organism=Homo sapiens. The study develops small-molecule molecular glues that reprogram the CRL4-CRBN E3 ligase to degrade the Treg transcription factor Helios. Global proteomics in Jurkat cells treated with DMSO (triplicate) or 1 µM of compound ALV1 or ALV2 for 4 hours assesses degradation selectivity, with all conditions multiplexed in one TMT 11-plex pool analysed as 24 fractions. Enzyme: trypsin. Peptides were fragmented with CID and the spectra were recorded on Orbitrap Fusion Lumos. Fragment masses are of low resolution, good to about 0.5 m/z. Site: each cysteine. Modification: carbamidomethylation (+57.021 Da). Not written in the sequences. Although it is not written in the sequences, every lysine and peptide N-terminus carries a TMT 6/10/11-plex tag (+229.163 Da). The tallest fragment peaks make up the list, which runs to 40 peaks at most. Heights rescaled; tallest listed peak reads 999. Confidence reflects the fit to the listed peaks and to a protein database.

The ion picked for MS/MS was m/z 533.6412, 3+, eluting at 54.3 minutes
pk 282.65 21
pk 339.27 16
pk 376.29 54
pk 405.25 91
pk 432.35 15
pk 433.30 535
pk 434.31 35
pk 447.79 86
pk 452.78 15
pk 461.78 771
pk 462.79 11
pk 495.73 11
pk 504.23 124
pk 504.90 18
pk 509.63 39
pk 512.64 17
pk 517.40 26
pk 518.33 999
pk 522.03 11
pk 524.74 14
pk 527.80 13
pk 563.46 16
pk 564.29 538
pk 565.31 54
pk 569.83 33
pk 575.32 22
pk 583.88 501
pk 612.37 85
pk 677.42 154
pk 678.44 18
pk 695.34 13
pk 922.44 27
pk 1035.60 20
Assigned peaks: 282.65 (y3^2+), 376.29 (y1), 405.25 (b5^2+), 433.30 (y2), 434.31 (y2 isotope), 461.78 (b6^2+), 517.40 (y7^2+), 518.33 (b7^2+), 564.29 (y3), 565.31 (y3 isotope), 583.88 (b8^2+), 612.37 (b9^2+), 677.42 (y4), 678.44 (y4 isotope), 695.34 (b4), 922.44 (b6), 1035.60 (b7)
Plausible peptides:
  HQAENLLMGK | 0.99
Elemental formula: C64[13C]8H121N17[15N]2O19S | Mass error: +0.1 ppm | Share of listed intensity explained: 90% | Cleavages seen: 7 of 9 | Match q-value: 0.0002 | Protein's organism: Homo sapiens | Precursor neutral mass: 1597.902 Da